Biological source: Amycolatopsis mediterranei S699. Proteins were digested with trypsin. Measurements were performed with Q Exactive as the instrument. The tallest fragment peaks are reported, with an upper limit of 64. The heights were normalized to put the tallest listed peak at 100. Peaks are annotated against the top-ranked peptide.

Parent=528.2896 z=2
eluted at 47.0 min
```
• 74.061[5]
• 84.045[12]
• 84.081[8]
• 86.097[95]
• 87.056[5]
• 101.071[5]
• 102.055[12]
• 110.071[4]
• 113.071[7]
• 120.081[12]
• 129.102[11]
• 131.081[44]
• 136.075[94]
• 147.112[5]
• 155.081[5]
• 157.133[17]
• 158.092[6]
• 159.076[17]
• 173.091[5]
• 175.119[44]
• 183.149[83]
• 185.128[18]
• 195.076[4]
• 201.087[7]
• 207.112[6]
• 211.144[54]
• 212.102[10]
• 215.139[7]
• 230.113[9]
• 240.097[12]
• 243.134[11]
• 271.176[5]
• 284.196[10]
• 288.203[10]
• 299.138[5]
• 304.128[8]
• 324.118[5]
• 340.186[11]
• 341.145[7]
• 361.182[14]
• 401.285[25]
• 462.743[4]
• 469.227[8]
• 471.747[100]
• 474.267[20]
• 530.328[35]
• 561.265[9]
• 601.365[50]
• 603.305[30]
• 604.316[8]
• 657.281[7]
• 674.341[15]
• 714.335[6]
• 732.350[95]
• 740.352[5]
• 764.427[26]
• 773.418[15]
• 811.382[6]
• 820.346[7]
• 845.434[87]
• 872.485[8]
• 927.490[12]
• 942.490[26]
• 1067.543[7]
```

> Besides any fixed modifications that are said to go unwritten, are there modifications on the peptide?
Modifications to report: none.

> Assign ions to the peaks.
{"y1": 175.119, "y3": 361.182, "y4": 474.267, "y5": 603.305, "y6": 732.350, "y7": 845.434, "y8": 942.490, "y8^2": 471.747, "b2": 211.144, "y1-NH3": 158.092, "y6-H2O": 714.335, "y8-H2O^2": 462.743, "a2": 183.149, "internal LE-CO": 215.139, "internal LE": 243.134, "internal PLE": 340.186, "internal PLEE": 469.227, "immonium E-H2O": 84.045, "immonium L/I": 86.097, "immonium E": 102.055}

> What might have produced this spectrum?
LPLEELGER (confidence 0.99)

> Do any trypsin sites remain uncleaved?
It has none.

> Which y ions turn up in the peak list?
y1, y3, y4, y5, y6, y7 and y8.

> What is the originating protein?
LacI family transcriptional regulator (RAM_35590, A0A9R0P3N1), residues 304 to 312.

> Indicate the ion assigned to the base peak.
That peak, m/z 471.747, is y8^2: the last 8 residues (PLEELGER), charge 2+.